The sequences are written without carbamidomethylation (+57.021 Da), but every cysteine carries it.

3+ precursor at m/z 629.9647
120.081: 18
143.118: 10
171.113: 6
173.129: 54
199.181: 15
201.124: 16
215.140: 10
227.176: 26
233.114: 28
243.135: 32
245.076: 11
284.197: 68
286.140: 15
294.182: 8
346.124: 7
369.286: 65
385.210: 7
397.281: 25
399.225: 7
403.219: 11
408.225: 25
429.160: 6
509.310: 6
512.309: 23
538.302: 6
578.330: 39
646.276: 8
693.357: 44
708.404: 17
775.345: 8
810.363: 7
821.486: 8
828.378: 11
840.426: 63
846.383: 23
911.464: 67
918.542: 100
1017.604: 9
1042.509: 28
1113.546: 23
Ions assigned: y2 +FK at 294.182; y3 +N at 408.225; y5 +GI at 578.330; y6 +D at 693.357; y7 +F at 840.426; y8 +A at 911.464; y9 +M at 1042.509; y10 +A at 1113.546; b2 +SI at 201.124; b7 at 775.345; b8 +A at 846.383; b8-H2O at 828.378; a2 at 173.129; internal GI-CO at 143.118; internal GI at 171.113; internal DE at 245.076; internal DGI at 286.140; internal DET at 346.124; immonium F at 120.081
Candidates:
* SIDETTQAMAFDGINFK (prob. 99%)
Modified residues: none
Molecular formula: C82H126N20O29S
Theoretical neutral mass: 1886.8720 Da
Precursor error: +0.1 ppm
Residues the ladder does not order: S1-I2, D3-Q7, G13-I14, F16-K17

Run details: The study covers Spodoptera frugiperda and Trichoplusia ni. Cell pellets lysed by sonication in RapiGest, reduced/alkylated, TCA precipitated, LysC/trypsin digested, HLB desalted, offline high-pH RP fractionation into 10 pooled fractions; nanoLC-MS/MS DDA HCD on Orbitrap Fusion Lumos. Sample details: strain: High Five; material: cells; extract: tryptic peptides, high pH reversed-phase prefractionated; method: MaxQuant Andromeda peak list, HCD FTMS. Enzymatic digestion was performed using trypsin. Where isotope peaks gave a fragment's charge, it was converted to its singly charged m/z.